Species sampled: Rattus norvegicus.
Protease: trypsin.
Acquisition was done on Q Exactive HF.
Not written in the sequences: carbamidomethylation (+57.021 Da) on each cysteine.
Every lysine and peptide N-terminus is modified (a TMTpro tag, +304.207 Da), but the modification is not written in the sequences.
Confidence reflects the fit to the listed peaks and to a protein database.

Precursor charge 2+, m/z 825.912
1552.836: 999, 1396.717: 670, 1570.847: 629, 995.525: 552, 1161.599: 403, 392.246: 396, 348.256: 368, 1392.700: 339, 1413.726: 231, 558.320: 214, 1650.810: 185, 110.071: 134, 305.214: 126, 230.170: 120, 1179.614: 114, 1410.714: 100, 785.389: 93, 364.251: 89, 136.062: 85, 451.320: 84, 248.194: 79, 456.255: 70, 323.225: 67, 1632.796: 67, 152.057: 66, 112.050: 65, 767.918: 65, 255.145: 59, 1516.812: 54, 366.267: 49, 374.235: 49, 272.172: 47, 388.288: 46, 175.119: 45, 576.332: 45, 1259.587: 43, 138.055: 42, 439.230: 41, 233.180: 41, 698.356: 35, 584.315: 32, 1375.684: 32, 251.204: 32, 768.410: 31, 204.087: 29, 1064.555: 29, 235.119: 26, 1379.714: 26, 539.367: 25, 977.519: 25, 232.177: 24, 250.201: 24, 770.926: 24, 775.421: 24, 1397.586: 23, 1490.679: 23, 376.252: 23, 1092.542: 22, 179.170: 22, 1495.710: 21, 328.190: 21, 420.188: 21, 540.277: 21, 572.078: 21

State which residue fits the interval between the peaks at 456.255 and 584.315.
Subtraction gives 128.060, which matches the residue mass of glutamine (Q) (128.059).

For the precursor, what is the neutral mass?
That works out to 1649.809 Da: (m/z − 1.00728) × 2.

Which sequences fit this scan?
{"SPS[Phospho]PISNQPSPR": "99%"}

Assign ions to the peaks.
175.12 y(1), 255.15 y(2)-NH3, 272.17 y(2), 305.21 whole tag, 364.25 a(1), 392.25 b(1), 439.23 y(4)-NH3, 456.26 y(4), 540.28 int(PISNQ), 558.32 b(3)-H3PO4, 584.32 y(5), 698.36 y(6), 785.39 y(7), 977.52 y(9)-H2O, 995.53 y(9), 1064.56 y(10)-H3PO4, 1161.60 y(11)-H3PO4, 1259.59 y(11), 1650.81 p

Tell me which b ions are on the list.
b1.